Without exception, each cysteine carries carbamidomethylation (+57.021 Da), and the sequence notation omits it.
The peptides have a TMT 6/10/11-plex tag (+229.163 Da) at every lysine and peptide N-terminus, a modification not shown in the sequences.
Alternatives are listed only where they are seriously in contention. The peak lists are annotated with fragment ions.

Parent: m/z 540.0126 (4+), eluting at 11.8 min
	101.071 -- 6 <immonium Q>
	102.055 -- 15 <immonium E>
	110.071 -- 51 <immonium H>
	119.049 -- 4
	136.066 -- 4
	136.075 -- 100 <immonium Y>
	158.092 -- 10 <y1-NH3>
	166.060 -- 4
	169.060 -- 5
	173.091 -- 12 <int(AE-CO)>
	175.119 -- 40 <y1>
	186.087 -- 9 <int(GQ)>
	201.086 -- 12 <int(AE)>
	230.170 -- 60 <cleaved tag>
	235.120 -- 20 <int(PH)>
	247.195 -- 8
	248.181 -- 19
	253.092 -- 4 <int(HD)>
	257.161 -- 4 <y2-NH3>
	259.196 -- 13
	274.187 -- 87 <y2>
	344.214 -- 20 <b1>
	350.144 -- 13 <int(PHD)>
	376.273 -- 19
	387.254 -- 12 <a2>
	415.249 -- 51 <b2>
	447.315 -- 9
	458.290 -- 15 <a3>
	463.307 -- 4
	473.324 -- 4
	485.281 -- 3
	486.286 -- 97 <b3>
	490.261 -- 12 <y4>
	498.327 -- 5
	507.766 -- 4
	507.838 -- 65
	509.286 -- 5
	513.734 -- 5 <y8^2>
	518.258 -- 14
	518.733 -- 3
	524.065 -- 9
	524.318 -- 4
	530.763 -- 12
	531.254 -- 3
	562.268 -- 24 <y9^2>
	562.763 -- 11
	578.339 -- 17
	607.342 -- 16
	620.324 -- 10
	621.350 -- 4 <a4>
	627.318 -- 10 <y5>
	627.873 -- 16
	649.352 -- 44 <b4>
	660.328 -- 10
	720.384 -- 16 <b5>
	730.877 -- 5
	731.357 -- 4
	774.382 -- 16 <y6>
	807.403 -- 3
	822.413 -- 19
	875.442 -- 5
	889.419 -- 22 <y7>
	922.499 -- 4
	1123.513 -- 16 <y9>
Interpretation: NAAYAEGQPHDFHTDVR
Estimated confidence: high, 99%
Not ruled out: none close
Molecular formula: C91[13C]4H138N27[15N]O30; Error: -1.2 ppm; Share of listed intensity explained: 70%; Bonds covered: 13 of 16; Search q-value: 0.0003

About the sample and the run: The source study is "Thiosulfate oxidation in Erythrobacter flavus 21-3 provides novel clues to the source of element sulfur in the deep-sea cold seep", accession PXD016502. The material is from Qipengyuania flava. The sample: strain: 21-3; genome: CP032228; material: cells; genotype: wild type; medium: 2216E marine broth in artificial seawater. The digest was prepared with trypsin. Recorded with HCD fragmentation (instrument: Q Exactive Plus).